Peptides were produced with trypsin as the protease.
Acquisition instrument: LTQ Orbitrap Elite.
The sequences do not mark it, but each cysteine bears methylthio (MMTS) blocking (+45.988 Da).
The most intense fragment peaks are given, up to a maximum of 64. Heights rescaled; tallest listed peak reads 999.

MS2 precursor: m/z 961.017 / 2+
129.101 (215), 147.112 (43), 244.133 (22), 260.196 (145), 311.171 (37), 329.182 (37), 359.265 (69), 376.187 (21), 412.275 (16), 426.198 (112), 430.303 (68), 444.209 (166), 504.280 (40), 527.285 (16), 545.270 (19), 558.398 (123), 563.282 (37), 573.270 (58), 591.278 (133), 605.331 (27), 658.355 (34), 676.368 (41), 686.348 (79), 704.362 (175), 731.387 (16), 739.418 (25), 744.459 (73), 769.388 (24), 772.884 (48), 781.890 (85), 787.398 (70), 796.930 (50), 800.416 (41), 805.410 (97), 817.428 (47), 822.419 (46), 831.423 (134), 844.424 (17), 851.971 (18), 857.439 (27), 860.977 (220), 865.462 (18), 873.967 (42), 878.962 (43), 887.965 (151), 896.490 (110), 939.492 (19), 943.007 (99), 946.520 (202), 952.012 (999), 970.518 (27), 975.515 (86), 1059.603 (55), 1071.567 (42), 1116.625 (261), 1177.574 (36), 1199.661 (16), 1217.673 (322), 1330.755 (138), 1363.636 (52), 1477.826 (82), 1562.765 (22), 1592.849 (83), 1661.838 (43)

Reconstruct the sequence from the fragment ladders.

At charge 2+, a precursor m/z of 961.017 gives a neutral mass of 1920.019 Da.

y fragments, read from the C-terminus, starting with one water and one proton (19.018):
y1 147.112: +128.094 = K
y2 260.196: +113.084 = L/I
y3 359.265: +99.069 = V
y4 430.303: +71.038 = A
y5 558.398: +128.095 = K
y? 744.459: +186.061 = a gap (could be W, or A + D, or E + G, in either order)
y? 946.520: +202.061 = a gap (could be A + M, or D + S, in either order)
y? 1059.603: +113.083 = L/I
y? 1116.625: +57.022 = G
y? 1217.673: +101.048 = T
y? 1330.755: +113.082 = L/I
y? 1477.826: +147.071 = F
y? 1592.849: +115.023 = D
Last y -> MH+ (whole peptide): 328.18 = an unresolved gap

b-ion ladder, read starting at the N-terminus, from a single proton (1.007):
b? 329.182: +328.175 = an unresolved gap
b? 444.209: +115.027 = D
b? 591.278: +147.069 = F
b? 704.362: +113.084 = L/I
b? 805.410: +101.048 = T
b? 975.515: +170.105 = a gap (could be A + V, or G + L/I, in either order)
b? 1177.574: +202.059 = a gap (could be A + M, or D + S, in either order)
b? 1363.636: +186.062 = a gap (could be W, or A + D, or E + G, in either order)
b? 1562.765: +199.129 = a gap (could be A + K, in either order)
b? 1661.838: +99.073 = V
Gap between the last b ion and the whole peptide (MH+, less water): 241.18 = a gap (could be K + L/I, in either order)

These steps get as far as [328.175 Da]DFLTGL[202.059 Da][186.062 Da]KAVLK, leaving the gaps open. Each L may be isoleucine.

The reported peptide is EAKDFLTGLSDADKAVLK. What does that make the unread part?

Gap 328.175 -> EAK (328.175)
Gap 202.059 -> SD (202.059)
Gap 186.062 -> AD (186.064)
Its calculated mass is 1920.020 Da, and the precursor gives 1920.019.

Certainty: very strong, 99%
Explained peaks: y1 = 147.112, y2 = 260.196, y3 = 359.265, y4 = 430.303, y5 = 558.398, y7 = 744.459, y9 = 946.520, y10 = 1059.603, y11 = 1116.625, y12 = 1217.673, y13 = 1330.755, y14 = 1477.826, y14^2 = 739.418, y15 = 1592.849, y15^2 = 796.930, y16^2 = 860.977, y17^2 = 896.490, b3 = 329.182, b4 = 444.209, b5 = 591.278, b6 = 704.362, b7 = 805.410, b9 = 975.515, b11 = 1177.574, b13 = 1363.636, b15 = 1562.765, b15^2 = 781.890, b16 = 1661.838, b16^2 = 831.423, b17^2 = 887.965, y1-18 = 129.101, y12-18 = 1199.661, y16-18^2 = 851.971, b3-18 = 311.171, b4-18 = 426.198, b5-18 = 573.270, b6-18 = 686.348, b7-18 = 787.398, b8-18 = 844.424, b15-18^2 = 772.884, b16-18^2 = 822.419, b17-18^2 = 878.962, a5 = 563.282, a6 = 676.368, precursor-18^2 = 952.012, internal-DFL = 376.187, internal-KDFL = 504.280